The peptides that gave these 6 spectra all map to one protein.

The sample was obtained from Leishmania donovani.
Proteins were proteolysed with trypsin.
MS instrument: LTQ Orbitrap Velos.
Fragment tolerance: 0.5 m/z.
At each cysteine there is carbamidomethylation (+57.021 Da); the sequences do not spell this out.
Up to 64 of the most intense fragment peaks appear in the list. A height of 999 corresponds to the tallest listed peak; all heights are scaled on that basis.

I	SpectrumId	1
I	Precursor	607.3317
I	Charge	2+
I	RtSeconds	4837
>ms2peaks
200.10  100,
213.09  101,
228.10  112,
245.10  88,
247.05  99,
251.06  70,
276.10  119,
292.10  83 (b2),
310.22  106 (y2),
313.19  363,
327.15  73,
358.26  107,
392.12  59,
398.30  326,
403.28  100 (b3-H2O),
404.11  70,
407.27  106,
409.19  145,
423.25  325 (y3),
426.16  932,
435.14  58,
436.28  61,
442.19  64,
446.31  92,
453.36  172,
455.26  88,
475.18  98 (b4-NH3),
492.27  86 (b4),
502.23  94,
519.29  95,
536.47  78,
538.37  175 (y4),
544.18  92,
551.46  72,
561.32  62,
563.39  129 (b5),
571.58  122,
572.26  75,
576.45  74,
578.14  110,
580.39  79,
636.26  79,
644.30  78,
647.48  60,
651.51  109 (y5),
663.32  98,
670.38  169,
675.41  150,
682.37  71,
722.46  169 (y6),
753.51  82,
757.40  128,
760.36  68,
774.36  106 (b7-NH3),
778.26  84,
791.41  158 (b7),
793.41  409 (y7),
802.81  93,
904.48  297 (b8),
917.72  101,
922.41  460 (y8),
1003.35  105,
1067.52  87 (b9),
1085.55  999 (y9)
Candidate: KYEAAIDLYK
How sure: very high, 99%

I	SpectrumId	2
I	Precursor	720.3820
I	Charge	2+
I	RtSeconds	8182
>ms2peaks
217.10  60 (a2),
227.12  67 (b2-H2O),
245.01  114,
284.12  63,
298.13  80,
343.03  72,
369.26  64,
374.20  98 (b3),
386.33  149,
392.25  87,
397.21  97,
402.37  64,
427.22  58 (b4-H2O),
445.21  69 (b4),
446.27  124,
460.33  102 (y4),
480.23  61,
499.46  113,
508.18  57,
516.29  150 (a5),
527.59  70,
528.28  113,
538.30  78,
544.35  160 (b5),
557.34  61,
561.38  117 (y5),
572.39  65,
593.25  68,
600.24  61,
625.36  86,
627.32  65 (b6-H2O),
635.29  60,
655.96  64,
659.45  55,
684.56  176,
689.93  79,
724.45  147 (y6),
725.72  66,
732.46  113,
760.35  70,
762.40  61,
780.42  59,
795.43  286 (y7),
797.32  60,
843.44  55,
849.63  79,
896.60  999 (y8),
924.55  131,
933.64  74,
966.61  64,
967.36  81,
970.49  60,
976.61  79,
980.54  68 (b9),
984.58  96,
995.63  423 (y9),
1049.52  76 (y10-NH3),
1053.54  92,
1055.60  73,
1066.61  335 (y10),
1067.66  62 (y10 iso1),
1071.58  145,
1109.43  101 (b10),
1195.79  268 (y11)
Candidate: FPEAVTAYTEAIK
How sure: very high, 99%

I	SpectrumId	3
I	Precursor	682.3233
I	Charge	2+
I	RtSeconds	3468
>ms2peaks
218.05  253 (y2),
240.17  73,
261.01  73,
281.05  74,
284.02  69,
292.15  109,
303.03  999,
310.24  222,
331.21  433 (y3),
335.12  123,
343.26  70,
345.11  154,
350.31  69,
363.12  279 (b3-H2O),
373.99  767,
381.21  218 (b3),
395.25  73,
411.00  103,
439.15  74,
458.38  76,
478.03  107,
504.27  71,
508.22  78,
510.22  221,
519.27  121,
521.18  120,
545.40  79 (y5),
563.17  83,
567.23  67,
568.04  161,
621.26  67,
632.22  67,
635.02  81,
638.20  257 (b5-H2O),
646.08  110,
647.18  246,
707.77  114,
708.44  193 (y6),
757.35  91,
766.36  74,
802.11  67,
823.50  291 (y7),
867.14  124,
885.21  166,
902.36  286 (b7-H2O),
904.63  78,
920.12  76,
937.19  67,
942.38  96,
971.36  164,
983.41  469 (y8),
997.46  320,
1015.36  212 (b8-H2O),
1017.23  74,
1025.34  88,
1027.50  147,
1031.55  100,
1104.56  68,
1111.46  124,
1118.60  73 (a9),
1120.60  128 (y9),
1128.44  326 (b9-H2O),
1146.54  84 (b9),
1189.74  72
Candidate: ENHCDYTIIAK
How sure: very high, 99%

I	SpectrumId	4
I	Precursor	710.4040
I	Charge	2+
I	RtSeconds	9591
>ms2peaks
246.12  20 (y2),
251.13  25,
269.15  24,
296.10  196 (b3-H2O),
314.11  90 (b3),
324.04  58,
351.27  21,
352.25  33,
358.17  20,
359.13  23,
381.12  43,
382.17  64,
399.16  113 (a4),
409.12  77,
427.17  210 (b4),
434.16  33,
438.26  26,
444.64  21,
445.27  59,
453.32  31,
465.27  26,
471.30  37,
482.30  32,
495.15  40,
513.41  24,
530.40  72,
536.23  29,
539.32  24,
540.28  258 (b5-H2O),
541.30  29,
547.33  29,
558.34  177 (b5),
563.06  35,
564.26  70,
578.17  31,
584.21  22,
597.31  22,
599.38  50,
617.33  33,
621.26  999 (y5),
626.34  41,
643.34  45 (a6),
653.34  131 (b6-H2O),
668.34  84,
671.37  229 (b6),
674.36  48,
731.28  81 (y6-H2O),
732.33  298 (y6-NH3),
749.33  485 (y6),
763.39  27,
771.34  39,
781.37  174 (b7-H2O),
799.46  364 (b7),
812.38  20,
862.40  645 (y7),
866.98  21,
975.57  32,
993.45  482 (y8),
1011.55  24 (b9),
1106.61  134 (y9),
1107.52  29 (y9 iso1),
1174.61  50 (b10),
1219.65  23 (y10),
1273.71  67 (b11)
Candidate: LSLLMLQPDYVK
How sure: very high, 99%

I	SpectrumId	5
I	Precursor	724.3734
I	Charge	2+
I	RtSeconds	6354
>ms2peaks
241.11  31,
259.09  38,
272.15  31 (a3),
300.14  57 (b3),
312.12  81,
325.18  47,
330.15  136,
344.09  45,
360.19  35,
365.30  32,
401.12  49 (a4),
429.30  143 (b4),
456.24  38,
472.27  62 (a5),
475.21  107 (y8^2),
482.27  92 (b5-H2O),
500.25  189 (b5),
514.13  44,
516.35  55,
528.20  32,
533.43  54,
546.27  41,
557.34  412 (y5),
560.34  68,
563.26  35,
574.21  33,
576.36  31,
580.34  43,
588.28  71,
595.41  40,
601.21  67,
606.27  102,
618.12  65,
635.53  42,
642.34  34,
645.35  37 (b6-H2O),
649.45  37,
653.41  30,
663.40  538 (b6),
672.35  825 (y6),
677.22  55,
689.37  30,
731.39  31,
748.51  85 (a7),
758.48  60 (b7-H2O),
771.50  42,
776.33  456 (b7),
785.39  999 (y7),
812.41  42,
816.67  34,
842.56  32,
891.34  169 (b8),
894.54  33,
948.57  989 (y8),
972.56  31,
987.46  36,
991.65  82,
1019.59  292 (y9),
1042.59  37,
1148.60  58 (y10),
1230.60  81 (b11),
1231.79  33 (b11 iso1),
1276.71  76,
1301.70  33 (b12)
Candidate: AVEEAYIDPEIAK
How sure: very high, 99%

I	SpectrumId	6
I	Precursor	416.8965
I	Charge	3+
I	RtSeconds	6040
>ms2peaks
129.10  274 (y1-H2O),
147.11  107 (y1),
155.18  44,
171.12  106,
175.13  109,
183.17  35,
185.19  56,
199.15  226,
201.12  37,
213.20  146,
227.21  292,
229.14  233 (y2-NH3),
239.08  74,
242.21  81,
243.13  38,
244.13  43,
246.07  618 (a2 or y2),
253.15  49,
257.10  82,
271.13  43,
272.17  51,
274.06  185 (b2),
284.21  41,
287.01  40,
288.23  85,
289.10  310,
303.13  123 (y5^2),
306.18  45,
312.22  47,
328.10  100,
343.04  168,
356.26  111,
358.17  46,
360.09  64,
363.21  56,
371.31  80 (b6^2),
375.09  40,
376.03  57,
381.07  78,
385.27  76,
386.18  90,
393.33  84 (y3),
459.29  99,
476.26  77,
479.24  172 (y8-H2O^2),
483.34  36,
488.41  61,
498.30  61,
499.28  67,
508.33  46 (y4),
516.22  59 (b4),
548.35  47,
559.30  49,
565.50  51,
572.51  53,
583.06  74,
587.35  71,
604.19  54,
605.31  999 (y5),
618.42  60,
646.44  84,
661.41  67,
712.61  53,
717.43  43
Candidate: CIELKPDFVK
How sure: very high, 99%

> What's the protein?
Stress-induced protein 1 (CGC20_22930, Q4JHN0).

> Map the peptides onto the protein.
LSLLMLQPDYVK (144-155), ENHCDYTIIAK (289-299), KYEAAIDLYK (313-322), AVEEAYIDPEIAK (347-359), FPEAVTAYTEAIK (374-386), CIELKPDFVK (418-427).

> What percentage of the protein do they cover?
The protein has 546 residues and they cover 69 of them (13%).